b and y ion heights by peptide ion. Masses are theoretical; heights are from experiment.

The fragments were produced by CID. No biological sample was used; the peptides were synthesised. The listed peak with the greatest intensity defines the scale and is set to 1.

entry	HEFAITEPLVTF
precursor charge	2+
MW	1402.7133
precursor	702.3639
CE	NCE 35
Peak m/z;RelativeIntensity;label
267.11;0.35;b2
267.13;0.35;y2
350.18;0.01;b6++
366.20;0.03;y3
414.18;0.01;b3
463.22;0.06;b8++
479.29;0.01;y4
485.21;0.04;b4
519.77;0.10;b9++
569.30;0.51;b10++
576.34;0.58;y5
598.30;0.30;b5
619.82;1.00;b11++
806.43;0.14;y7
828.39;0.50;b7
919.51;0.03;y8
925.44;0.01;b8
990.55;0.01;y9
1038.53;0.13;b9
1137.59;0.65;b10
1137.62;0.65;y10
1238.64;0.02;b11

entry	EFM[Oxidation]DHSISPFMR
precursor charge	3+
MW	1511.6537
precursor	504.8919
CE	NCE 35
Peak m/z;RelativeIntensity;label
175.12;0.02;y1
227.12;0.01;y3++
275.64;0.70;y4++
277.12;0.03;b2
306.16;0.05;y2
319.16;0.53;y5++
375.70;0.02;y6++
382.14;0.01;b6++
419.22;0.02;y7++
438.68;0.05;b7++
453.23;0.16;y3
482.20;0.07;b8++
530.72;0.01;b9++
539.18;0.01;b4
545.26;0.24;y9++
550.28;1.00;y4
604.26;0.01;b10++
618.78;0.08;y10++
637.31;0.55;y5
669.78;0.02;b11++
676.24;0.01;b5
750.40;0.01;y6
763.27;0.01;b6
837.43;0.01;y7
876.36;0.02;b7
963.39;0.01;b8
1060.44;0.01;b9

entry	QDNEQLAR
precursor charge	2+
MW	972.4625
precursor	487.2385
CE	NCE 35
Peak m/z;RelativeIntensity;label
175.12;0.47;y1
244.09;0.17;b2
244.15;0.17;y4++
246.16;1.00;y2
308.67;0.03;y5++
358.14;0.07;b3
359.24;0.89;y3
365.70;0.06;y6++
423.21;0.05;y7++
487.18;0.01;b4
487.30;0.01;y4
615.24;0.06;b5
616.34;0.16;y5
728.32;0.04;b6
730.38;0.24;y6
799.36;0.08;b7
845.41;0.08;y7

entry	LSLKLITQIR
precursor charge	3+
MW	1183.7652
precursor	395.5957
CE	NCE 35
Peak m/z;RelativeIntensity;label
175.12;0.02;y1
201.12;0.20;b2
208.63;0.01;y3++
259.16;0.11;y4++
278.20;0.01;b5++
288.20;0.13;y2
314.21;0.01;b3
315.70;0.02;y5++
334.74;0.07;b6++
372.24;0.02;y6++
385.26;0.07;b7++
416.26;0.19;y3
436.29;0.14;y7++
442.30;0.02;b4
449.29;0.03;b8++
492.83;0.84;y8++
505.83;0.01;b9++
517.31;0.26;y4
536.35;1.00;y9++
555.39;0.06;b5
630.39;0.03;y5
668.47;0.08;b6
743.48;0.05;y6
769.52;0.01;b7
871.57;0.01;y7
897.58;0.01;b8